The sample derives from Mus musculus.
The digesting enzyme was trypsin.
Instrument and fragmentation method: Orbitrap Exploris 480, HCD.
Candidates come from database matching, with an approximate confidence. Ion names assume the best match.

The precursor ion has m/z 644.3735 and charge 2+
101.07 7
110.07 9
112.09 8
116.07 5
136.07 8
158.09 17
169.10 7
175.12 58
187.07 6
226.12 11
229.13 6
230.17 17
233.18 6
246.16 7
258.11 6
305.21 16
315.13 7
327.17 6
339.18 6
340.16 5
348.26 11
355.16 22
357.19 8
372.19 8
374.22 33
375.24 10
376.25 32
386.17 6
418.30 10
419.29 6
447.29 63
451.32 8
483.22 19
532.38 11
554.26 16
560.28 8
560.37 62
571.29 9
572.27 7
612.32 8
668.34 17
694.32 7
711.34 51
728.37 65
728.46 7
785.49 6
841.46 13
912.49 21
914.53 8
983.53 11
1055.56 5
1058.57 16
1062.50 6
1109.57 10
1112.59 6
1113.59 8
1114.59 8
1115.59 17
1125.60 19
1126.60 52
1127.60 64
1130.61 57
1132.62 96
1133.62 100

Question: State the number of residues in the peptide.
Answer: 10 residues.

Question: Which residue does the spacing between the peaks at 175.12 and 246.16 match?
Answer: The distance between the peaks is 71.04, which fits the residue mass of alanine (A), 71.04.

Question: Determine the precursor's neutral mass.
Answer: 1286.732 Da, found by subtracting 1.00728 from the m/z and multiplying the difference by 2.

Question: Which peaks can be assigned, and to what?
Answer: 101.07 -> imm Q, 112.09 -> imm R-NH3, 158.09 -> y1-NH3, 175.12 -> y1, 226.12 -> PAG internal, 229.13 -> y2-NH3, 246.16 -> y2, 258.11 -> AGE internal, 305.21 -> whole tag, 315.13 -> GEQ internal, 348.26 -> a1, 355.16 -> PAGE internal, 357.19 -> y3-NH3, 374.22 -> y3, 376.25 -> b1, 386.17 -> AGEQ internal, 419.29 -> a2, 447.29 -> b2, 483.22 -> PAGEQ internal, 532.38 -> a3, 554.26 -> PAGEQA internal, 560.28 -> y5, 560.37 -> b3, 711.34 -> y7-NH3, 728.37 -> y7, 728.46 -> b5, 785.49 -> b6, 841.46 -> y8, 912.49 -> y9, 914.53 -> b7

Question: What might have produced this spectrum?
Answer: [+304.2071]-AAIPAGEQAR
Certainty: 99%